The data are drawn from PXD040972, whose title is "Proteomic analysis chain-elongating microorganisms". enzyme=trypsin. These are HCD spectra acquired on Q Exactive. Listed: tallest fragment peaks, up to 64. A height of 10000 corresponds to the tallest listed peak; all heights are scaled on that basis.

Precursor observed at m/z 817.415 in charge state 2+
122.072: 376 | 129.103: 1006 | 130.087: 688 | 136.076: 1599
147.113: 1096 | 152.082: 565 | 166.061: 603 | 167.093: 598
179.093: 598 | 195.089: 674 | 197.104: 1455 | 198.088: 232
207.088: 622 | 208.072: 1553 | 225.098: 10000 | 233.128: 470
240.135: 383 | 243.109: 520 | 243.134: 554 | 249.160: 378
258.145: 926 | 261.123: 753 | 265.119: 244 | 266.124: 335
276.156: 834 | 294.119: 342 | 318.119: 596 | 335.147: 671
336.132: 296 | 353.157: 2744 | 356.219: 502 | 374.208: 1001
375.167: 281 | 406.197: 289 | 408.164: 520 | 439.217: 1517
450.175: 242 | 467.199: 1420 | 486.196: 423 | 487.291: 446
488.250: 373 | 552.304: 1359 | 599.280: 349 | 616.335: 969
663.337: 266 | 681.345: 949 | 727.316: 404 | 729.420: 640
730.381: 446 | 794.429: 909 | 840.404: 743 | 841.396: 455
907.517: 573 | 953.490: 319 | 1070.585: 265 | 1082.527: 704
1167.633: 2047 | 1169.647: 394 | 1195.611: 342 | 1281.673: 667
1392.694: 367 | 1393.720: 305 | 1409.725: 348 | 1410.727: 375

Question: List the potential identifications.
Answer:
1. SHQNPYIIELYEK | 0.99

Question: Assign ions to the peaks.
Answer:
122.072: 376 [?] | 129.103: 1006 [y1-H2O+] | 130.087: 688 [y1-NH3+] | 136.076: 1599 [imm(Y)]
147.113: 1096 [y1+] | 152.082: 565 [?] | 166.061: 603 [?] | 167.093: 598 [?]
179.093: 598 [?] | 195.089: 674 [?] | 197.104: 1455 [a2+] | 198.088: 232 [?]
207.088: 622 [b2-H2O+] | 208.072: 1553 [?] | 225.098: 10000 [b2+] | 233.128: 470 [internal-PY-CO]
240.135: 383 [?] | 243.109: 520 [internal-QN] | 243.134: 554 [internal-IE] | 249.160: 378 [?]
258.145: 926 [y2-H2O+] | 261.123: 753 [internal-PY] | 265.119: 244 [?] | 266.124: 335 [internal-HQ]
276.156: 834 [y2+] | 294.119: 342 [?] | 318.119: 596 [?] | 335.147: 671 [b3-H2O+]
336.132: 296 [b3-NH3+] | 353.157: 2744 [b3+] | 356.219: 502 [internal-IIE] | 374.208: 1001 [internal-PYI]
375.167: 281 [internal-NPY] | 406.197: 289 [internal-ELY] | 408.164: 520 [?] | 439.217: 1517 [y3+]
450.175: 242 [b4-NH3+] | 467.199: 1420 [b4+] | 486.196: 423 [?] | 487.291: 446 [internal-PYII]
488.250: 373 [internal-NPYI] | 552.304: 1359 [y4+] | 599.280: 349 [?] | 616.335: 969 [internal-PYIIE]
663.337: 266 [y5-H2O+] | 681.345: 949 [y5+] | 727.316: 404 [b6+] | 729.420: 640 [internal-PYIIEL]
730.381: 446 [?] | 794.429: 909 [y6+] | 840.404: 743 [b7+] | 841.396: 455 [?]
907.517: 573 [y7+] | 953.490: 319 [b8+] | 1070.585: 265 [y8+] | 1082.527: 704 [b9+]
1167.633: 2047 [y9+] | 1169.647: 394 [?] | 1195.611: 342 [b10+] | 1281.673: 667 [y10+]
1392.694: 367 [y11-NH3+] | 1393.720: 305 [?] | 1409.725: 348 [y11+] | 1410.727: 375 [y11+ iso1]

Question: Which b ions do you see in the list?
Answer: b2, b3, b4, b6, b7, b8, b9 and b10.